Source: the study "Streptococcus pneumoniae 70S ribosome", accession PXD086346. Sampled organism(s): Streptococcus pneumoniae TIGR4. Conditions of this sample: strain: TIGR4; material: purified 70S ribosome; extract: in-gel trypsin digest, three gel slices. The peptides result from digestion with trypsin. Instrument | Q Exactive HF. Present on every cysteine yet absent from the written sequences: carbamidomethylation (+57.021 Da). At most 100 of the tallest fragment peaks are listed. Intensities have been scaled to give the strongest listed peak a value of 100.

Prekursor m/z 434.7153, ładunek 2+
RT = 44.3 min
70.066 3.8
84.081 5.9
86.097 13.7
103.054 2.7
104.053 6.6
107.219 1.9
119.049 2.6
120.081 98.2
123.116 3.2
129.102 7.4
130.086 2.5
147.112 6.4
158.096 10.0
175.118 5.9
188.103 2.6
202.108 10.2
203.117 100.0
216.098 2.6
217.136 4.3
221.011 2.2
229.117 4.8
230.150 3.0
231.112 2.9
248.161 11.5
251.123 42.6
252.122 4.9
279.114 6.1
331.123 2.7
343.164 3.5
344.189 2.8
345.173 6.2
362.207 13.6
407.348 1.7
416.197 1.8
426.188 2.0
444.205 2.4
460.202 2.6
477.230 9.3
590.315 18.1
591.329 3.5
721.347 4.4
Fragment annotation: imm(K-NH3) (84.081); imm(L/I) (86.097); imm(M) (104.053); imm(F) (120.081); y1-H2O (129.102); y1-NH3 (130.086); y1 (147.112); NT-CO internal (188.103); NT internal (216.098); LD internal (229.117); y2-H2O (230.150); y2 (248.161); a2 (251.123); b2 (279.114); DNT internal (331.123); LDN internal (343.164); y3-H2O (344.189); y3-NH3 (345.173); y3 (362.207); y4-NH3 (460.202); y4 (477.230); y5 (590.315); y6 (721.347)
Putative peptide: FMLDNTK 0.99
Elemental formula: C38H61N9O12S
Mass error: +0.0 ppm
Share of listed intensity explained: 62%
Bonds covered: 6 of 6
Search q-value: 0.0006
Protein match: Elongation factor Ts (tsf, P0A3B7)
Protein positions: 276-282
Species: Streptococcus pneumoniae
Neutral mass: 867.416 Da
Order not fixed by the main ion series: none